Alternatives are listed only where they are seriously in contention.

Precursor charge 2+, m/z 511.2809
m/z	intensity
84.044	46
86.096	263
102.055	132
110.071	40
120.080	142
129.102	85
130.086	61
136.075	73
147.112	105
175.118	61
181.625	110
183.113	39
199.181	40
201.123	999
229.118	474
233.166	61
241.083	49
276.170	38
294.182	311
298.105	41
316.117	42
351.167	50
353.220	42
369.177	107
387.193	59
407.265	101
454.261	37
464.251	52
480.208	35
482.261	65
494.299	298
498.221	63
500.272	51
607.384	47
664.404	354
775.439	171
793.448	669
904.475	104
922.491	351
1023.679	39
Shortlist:
- VEEGLSLFK	99%
Molecular formula: C47H76N10O15
Theoretical neutral mass: 1020.5492 Da
Cleavages seen: 8 of 8
Precursor neutral mass: 1020.547 Da
Order not fixed by the main ion series: none
Fragment ions: {"a2": 201.123, "y7": 793.448, "b2": 229.118, "y6": 664.404, "y8": 922.491, "y2": 294.182, "y4": 494.299, "immonium L/I": 86.096, "y7-H2O": 775.439, "immonium F": 120.080, "immonium E": 102.055, "y1": 147.112, "y8-H2O": 904.475, "y3": 407.265, "y1-H2O": 129.102, "y1-NH3": 130.086, "y5": 607.384, "immonium E-H2O": 84.044, "internal-EEG": 316.117, "internal-EEG-H2O": 298.105, "y2-H2O": 276.170}

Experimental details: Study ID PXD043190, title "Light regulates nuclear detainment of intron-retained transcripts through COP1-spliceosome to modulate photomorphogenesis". Organism: Arabidopsis thaliana. Recorded for this sample: genotype: DCS3 overexpression (HA tag); treatment: immunoprecipitation bait DCS3 (HA tag). Digestion enzyme: trypsin. MS2 spectra: HCD, acquired on Orbitrap Fusion.